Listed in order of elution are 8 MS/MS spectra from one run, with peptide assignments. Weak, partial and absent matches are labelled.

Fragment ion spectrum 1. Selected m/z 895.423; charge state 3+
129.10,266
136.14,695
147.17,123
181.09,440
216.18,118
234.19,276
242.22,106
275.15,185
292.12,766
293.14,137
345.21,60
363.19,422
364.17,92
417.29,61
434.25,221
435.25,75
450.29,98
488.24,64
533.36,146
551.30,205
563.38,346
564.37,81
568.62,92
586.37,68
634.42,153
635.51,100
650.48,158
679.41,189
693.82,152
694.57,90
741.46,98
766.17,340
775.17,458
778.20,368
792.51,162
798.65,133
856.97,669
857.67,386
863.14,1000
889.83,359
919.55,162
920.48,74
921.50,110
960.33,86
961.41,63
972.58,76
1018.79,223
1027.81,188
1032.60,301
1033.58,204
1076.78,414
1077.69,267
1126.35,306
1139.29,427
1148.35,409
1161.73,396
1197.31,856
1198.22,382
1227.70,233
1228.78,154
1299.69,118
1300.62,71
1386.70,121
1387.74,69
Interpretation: YQAAVSKQSS(ph)PASYTNELKTSESK, 0.50; alternatively YQAAVS(ph)KQSSPASYTNELKTSESK, 0.30; alternatively YQAAVSKQS(ph)SPASYTNELKTSESK, 0.15
The peaks do not settle the modification site.
From protein: LIM domain and actin-binding protein 1 (Lima1, Q9ERG0) | Species: Mus musculus
Ions assigned (first sequence):
129.10,266 y1-H2O
136.14,695 immonium Y
147.17,123 y1
181.09,440 none
216.18,118 y2-H2O
234.19,276 y2
242.22,106 none
275.15,185 b2-NH3
292.12,766 b2
293.14,137 none
345.21,60 none
363.19,422 y3 or b3
364.17,92 none
417.29,61 b4-NH3
434.25,221 b4
435.25,75 b4 isotope
450.29,98 y4
488.24,64 none
533.36,146 b5
551.30,205 y5
563.38,346 none
564.37,81 none
568.62,92 none
586.37,68 none
634.42,153 none
635.51,100 none
650.48,158 none
679.41,189 y6
693.82,152 none
694.57,90 none
741.46,98 none
766.17,340 none
775.17,458 none
778.20,368 y14++
792.51,162 y7
798.65,133 y22+++
856.97,669 none
857.67,386 none
863.14,1000 precursor-H3PO4+++
889.83,359 precursor-H2O+++
919.55,162 none
920.48,74 none
921.50,110 y8
960.33,86 none
961.41,63 none
972.58,76 none
1018.79,223 b19-H3PO4++
1027.81,188 y19-H3PO4++
1032.60,301 none
1033.58,204 none
1076.78,414 y19++
1077.69,267 none
1126.35,306 y20++
1139.29,427 none
1148.35,409 y22-H3PO4++
1161.73,396 y21++ or b21++
1197.31,856 y22++
1198.22,382 none
1227.70,233 b11
1228.78,154 b11 isotope
1299.69,118 y11
1300.62,71 y11 isotope
1386.70,121 y12
1387.74,69 y12 isotope

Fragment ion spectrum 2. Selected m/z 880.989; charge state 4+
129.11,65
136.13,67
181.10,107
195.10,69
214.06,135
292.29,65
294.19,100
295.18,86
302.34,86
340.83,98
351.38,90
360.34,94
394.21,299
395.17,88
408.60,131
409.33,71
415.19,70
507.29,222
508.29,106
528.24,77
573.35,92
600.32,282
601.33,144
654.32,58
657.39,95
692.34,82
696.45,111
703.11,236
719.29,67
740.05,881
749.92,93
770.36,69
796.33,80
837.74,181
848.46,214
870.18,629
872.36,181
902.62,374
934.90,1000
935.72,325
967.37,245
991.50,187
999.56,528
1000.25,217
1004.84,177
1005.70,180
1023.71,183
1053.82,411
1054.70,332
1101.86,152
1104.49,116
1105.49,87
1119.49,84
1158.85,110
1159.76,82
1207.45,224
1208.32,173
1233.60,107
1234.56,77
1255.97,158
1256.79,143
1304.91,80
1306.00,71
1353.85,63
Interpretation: VNPTIPPPPPPPPLPPPQHITGPKPLQDPEVQ(deam)K, 0.45; alternatively VNPTIPPPPPPPPLPPPQHITGPKPLQ(deam)DPEVQK, 0.30; alternatively VNPTIPPPPPPPPLPPPQHITGPKPLQDPEVQK as its M+1 isotope, 0.10
From protein: Rho guanine nucleotide exchange factor 11 (Arhgef11, Q3U048) | Species: Mus musculus
Ions assigned (first sequence):
129.11,65 y1-H2O
136.13,67 none
181.10,107 none
195.10,69 none
214.06,135 b2
292.29,65 none
294.19,100 b3-NH3
295.18,86 none
302.34,86 none
340.83,98 none
351.38,90 none
360.34,94 b7++
394.21,299 b4-H2O
395.17,88 b4-H2O isotope
408.60,131 none
409.33,71 none
415.19,70 none
507.29,222 b5-H2O
508.29,106 none
528.24,77 y9++
573.35,92 none
600.32,282 none
601.33,144 none
654.32,58 none
657.39,95 none
692.34,82 none
696.45,111 none
703.11,236 y19+++
719.29,67 none
740.05,881 none
749.92,93 none
770.36,69 none
796.33,80 none
837.74,181 none
848.46,214 none
870.18,629 y24+++
872.36,181 none
902.62,374 y25+++
934.90,1000 y26+++
935.72,325 none
967.37,245 y27+++
991.50,187 none
999.56,528 y28+++
1000.25,217 none
1004.84,177 none
1005.70,180 y18++
1023.71,183 none
1053.82,411 y19++
1054.70,332 none
1101.86,152 none
1104.49,116 none
1105.49,87 none
1119.49,84 none
1158.85,110 none
1159.76,82 none
1207.45,224 none
1208.32,173 none
1233.60,107 none
1234.56,77 none
1255.97,158 none
1256.79,143 none
1304.91,80 y24++
1306.00,71 none
1353.85,63 none

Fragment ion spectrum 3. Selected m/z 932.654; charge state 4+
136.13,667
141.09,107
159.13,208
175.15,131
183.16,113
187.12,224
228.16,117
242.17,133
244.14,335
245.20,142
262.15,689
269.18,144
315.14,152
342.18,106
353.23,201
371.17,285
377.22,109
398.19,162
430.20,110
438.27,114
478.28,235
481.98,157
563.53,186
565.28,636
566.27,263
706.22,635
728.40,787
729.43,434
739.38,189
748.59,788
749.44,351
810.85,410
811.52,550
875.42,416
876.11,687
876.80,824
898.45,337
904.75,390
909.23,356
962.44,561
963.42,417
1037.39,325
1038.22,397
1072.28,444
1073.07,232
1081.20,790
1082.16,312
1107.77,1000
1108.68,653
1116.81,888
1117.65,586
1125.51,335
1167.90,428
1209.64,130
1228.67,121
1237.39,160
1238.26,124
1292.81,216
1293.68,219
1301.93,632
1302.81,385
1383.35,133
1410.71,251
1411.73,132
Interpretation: ADGATSDDLDLHDDRLSYLSAPGSEYSM(ox)YSTDSR as its M+1 isotope, 0.85
From protein: Tight junction protein 1 (Tjp1, P39447) | Species: Mus musculus
Ions assigned:
136.13,667 immonium Y
141.09,107 none
159.13,208 a2
175.15,131 y1
183.16,113 none
187.12,224 b2
228.16,117 none
242.17,133 none
244.14,335 b3
245.20,142 none
262.15,689 y2
269.18,144 none
315.14,152 b4
342.18,106 none
353.23,201 none
371.17,285 none
377.22,109 y3
398.19,162 b5-H2O
430.20,110 none
438.27,114 y7++
478.28,235 y4
481.98,157 y8++
563.53,186 y9++
565.28,636 y5
566.27,263 y5 isotope
706.22,635 none
728.40,787 y6
729.43,434 y6 isotope
739.38,189 none
748.59,788 y13++
749.44,351 none
810.85,410 none
811.52,550 none
875.42,416 y7
876.11,687 none
876.80,824 none
898.45,337 none
904.75,390 none
909.23,356 none
962.44,561 y8
963.42,417 y8 isotope
1037.39,325 b19++ or y27+++
1038.22,397 none
1072.28,444 none
1073.07,232 none
1081.20,790 b20++
1082.16,312 none
1107.77,1000 none
1108.68,653 none
1116.81,888 b21++
1117.65,586 none
1125.51,335 y9
1167.90,428 none
1209.64,130 none
1228.67,121 none
1237.39,160 b24++
1238.26,124 none
1292.81,216 b25-H2O++
1293.68,219 none
1301.93,632 b25++
1302.81,385 none
1383.35,133 b26++
1410.71,251 none
1411.73,132 none

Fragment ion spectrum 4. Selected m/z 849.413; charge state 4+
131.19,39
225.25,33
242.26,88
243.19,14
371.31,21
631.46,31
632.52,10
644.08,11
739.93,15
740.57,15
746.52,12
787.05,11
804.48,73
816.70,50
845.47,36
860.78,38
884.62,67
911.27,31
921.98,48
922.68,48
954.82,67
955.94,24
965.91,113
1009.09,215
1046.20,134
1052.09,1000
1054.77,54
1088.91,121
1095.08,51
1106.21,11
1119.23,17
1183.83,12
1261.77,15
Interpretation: LQEEMLQREEAESTLQSFRQDVDNASLAR as its M+1 isotope, 0.30; alternatively LQEEMLQREEAESTLQ(deam)SFRQDVDNASLAR, 0.30; alternatively LQEEMLQREEAESTLQSFRQ(deam)DVDNASLAR, 0.15
Ions assigned (first sequence):
131.19,39 none
225.25,33 b2-NH3
242.26,88 b2
243.19,14 none
371.31,21 b3
631.46,31 none
632.52,10 none
644.08,11 none
739.93,15 none
740.57,15 none
746.52,12 y7
787.05,11 none
804.48,73 none
816.70,50 none
845.47,36 y8
860.78,38 y15++
884.62,67 none
911.27,31 y16++
921.98,48 none
922.68,48 none
954.82,67 y17++
955.94,24 none
965.91,113 y25+++
1009.09,215 none
1046.20,134 none
1052.09,1000 none
1054.77,54 y19++
1088.91,121 none
1095.08,51 none
1106.21,11 none
1119.23,17 none
1183.83,12 none
1261.77,15 none

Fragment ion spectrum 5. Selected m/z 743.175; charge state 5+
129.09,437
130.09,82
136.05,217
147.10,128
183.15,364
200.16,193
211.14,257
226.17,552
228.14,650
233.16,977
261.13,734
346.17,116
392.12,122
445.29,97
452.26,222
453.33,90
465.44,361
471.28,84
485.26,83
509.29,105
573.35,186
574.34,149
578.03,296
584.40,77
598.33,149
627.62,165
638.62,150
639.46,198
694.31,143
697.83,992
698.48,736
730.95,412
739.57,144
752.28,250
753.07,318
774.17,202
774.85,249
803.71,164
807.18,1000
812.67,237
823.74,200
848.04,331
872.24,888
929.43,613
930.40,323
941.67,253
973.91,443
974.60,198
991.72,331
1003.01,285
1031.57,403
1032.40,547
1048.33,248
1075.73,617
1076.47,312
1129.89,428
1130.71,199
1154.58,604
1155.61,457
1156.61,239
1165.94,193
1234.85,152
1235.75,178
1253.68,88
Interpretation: INPYMSSPCHIEMILTEKEQIVPKPEEEVAQK as its M+1 isotope, 0.80; alternatively INPYMSSPCHIEMILTEKEQ(deam)IVPKPEEEVAQK, 0.05
The extra dalton could be deamidation or an isotope peak.
Ions assigned (first sequence):
129.09,437 y1-H2O
130.09,82 none
136.05,217 immonium Y
147.10,128 y1
183.15,364 none
200.16,193 a2
211.14,257 b2-NH3
226.17,552 none
228.14,650 b2
233.16,977 none
261.13,734 none
346.17,116 y3
392.12,122 none
445.29,97 y4
452.26,222 none
453.33,90 none
465.44,361 y8++
471.28,84 b4-NH3
485.26,83 none
509.29,105 none
573.35,186 none
574.34,149 none
578.03,296 y10++
584.40,77 none
598.33,149 none
627.62,165 y11++ or y16+++
638.62,150 none
639.46,198 none
694.31,143 none
697.83,992 none
698.48,736 none
730.95,412 none
739.57,144 precursor-H2O^5
752.28,250 b13++
753.07,318 none
774.17,202 none
774.85,249 none
803.71,164 none
807.18,1000 none
812.67,237 y14++
823.74,200 y21+++
848.04,331 none
872.24,888 none
929.43,613 y8
930.40,323 y8 isotope
941.67,253 none
973.91,443 y25+++
974.60,198 none
991.72,331 y17++
1003.01,285 none
1031.57,403 y27+++
1032.40,547 none
1048.33,248 y18++
1075.73,617 none
1076.47,312 none
1129.89,428 y29+++
1130.71,199 none
1154.58,604 y10
1155.61,457 y10 isotope
1156.61,239 none
1165.94,193 none
1234.85,152 y21++
1235.75,178 none
1253.68,88 y11

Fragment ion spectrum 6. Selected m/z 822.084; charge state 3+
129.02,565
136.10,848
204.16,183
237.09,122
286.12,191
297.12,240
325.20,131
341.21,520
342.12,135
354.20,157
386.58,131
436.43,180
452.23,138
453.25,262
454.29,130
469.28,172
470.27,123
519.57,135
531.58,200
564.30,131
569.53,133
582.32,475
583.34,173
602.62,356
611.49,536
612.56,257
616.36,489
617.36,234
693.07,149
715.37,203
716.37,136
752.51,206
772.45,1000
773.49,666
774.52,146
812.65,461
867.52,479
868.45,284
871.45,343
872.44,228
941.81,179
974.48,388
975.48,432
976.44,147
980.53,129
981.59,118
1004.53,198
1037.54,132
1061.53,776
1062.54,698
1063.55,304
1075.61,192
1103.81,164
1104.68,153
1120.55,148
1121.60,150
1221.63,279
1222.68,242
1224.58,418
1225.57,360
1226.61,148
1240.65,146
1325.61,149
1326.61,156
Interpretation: none found

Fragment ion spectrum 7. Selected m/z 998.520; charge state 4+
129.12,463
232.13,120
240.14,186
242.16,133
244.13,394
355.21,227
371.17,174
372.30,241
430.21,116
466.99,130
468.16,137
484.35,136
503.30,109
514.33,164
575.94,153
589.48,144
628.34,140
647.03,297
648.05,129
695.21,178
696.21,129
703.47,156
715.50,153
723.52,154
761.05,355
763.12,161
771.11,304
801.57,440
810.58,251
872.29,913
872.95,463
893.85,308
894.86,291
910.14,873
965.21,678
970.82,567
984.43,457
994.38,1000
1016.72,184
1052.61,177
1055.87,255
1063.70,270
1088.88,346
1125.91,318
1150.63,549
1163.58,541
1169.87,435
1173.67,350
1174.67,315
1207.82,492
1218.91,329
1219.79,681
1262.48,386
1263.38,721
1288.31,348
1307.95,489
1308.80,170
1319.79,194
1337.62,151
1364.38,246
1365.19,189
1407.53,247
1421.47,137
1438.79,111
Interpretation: KEIIQDVTLHDLDVANARPQGGQDILSMMGQLMKPK as its M+1 isotope, 0.70; alternatively KEIIQDVTLHDLDVANARPQGGQ(deam)DILSMMGQLMKPK, 0.05; alternatively KEIIQDVTLHDLDVANARPQ(deam)GGQDILSMMGQLMKPK, 0.05; alternatively KEIIQDVTLHDLDVAN(deam)ARPQGGQDILSMMGQLMKPK, 0.05
From protein: RuvB-like 1 (Ruvbl1, P60122) | Species: Mus musculus
Ions assigned (first sequence):
129.12,463 y1-H2O
232.13,120 none
240.14,186 b2-H2O
242.16,133 none
244.13,394 y2
355.21,227 y3-NH3 or b6-H2O++
371.17,174 b3
372.30,241 y3
430.21,116 none
466.99,130 y8++
468.16,137 none
484.35,136 b4
503.30,109 y4
514.33,164 none
575.94,153 y10++
589.48,144 b10++
628.34,140 none
647.03,297 b11++
648.05,129 none
695.21,178 none
696.21,129 none
703.47,156 b12++
715.50,153 none
723.52,154 none
761.05,355 b13++
763.12,161 none
771.11,304 none
801.57,440 y7
810.58,251 b14++ or y14++
872.29,913 b24+++
872.95,463 none
893.85,308 none
894.86,291 none
910.14,873 b25+++
965.21,678 none
970.82,567 none
984.43,457 y27+++
994.38,1000 none
1016.72,184 b18++
1052.61,177 none
1055.87,255 none
1063.70,270 y9
1088.88,346 y30+++
1125.91,318 b31+++
1150.63,549 y10
1163.58,541 b32+++
1169.87,435 y32+++
1173.67,350 none
1174.67,315 none
1207.82,492 none
1218.91,329 none
1219.79,681 none
1262.48,386 none
1263.38,721 y11
1288.31,348 y35+++
1307.95,489 b24++
1308.80,170 none
1319.79,194 none
1337.62,151 none
1364.38,246 b25++
1365.19,189 none
1407.53,247 y26++
1421.47,137 none
1438.79,111 none

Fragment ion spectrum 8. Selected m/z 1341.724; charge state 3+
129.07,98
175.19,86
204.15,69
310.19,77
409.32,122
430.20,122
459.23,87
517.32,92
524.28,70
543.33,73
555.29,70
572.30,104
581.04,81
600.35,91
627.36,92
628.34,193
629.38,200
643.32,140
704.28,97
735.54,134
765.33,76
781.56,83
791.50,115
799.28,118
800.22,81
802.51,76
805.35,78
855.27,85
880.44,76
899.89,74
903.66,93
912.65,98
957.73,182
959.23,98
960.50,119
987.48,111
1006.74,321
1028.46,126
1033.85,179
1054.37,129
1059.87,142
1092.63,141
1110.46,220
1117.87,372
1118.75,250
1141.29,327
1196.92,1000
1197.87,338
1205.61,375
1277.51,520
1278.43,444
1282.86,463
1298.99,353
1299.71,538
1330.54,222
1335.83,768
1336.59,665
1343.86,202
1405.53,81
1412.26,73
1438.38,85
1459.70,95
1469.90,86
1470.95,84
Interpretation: KDGSASGTTLLEALDCILPPTRPTDKPLRLPLQDVYK as its M+1 isotope, 0.25; alternatively KDGSASGTTLLEALDCILPPTRPTDKPLRLPLQ(deam)DVYK, 0.05
Ions assigned (first sequence):
129.07,98 y1-H2O
175.19,86 none
204.15,69 none
310.19,77 y2
409.32,122 y3
430.20,122 none
459.23,87 b5
517.32,92 none
524.28,70 y4
543.33,73 none
555.29,70 none
572.30,104 none
581.04,81 b12++
600.35,91 none
627.36,92 none
628.34,193 none
629.38,200 none
643.32,140 none
704.28,97 b8
735.54,134 y12++
765.33,76 y6
781.56,83 none
791.50,115 none
799.28,118 none
800.22,81 none
802.51,76 none
805.35,78 b9
855.27,85 y22+++
880.44,76 none
899.89,74 none
903.66,93 none
912.65,98 none
957.73,182 none
959.23,98 none
960.50,119 none
987.48,111 none
1006.74,321 none
1028.46,126 none
1033.85,179 none
1054.37,129 b30+++
1059.87,142 none
1092.63,141 none
1110.46,220 none
1117.87,372 y19++
1118.75,250 none
1141.29,327 none
1196.92,1000 none
1197.87,338 none
1205.61,375 b34+++
1277.51,520 b25++
1278.43,444 none
1282.86,463 none
1298.99,353 y36+++
1299.71,538 none
1330.54,222 none
1335.83,768 precursor-H2O+++
1336.59,665 none
1343.86,202 none
1405.53,81 none
1412.26,73 none
1438.38,85 none
1459.70,95 b15
1469.90,86 y12
1470.95,84 y12 isotope

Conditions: Derived from Mus musculus. Nuclear extracts, anti-FLAG M2 magnetic bead IP, on-bead trypsin/LysC digestion, C18 StageTip desalting; nano-LC on 50 cm C18 column, 100 min gradient, Orbitrap Fusion with HCD fragmentation and ion trap MS2; label-free quantification. Recorded for this sample: strain: TX1072 female embryonic stem cell line or derived clone; material: embryonic stem cell nuclear extract; extract: anti-FLAG immunoprecipitation, on-bead digest. For digestion, trypsin was used. Mass spectrometer Orbitrap Fusion, fragmentation HCD. Fragment tolerance: 0.5 m/z.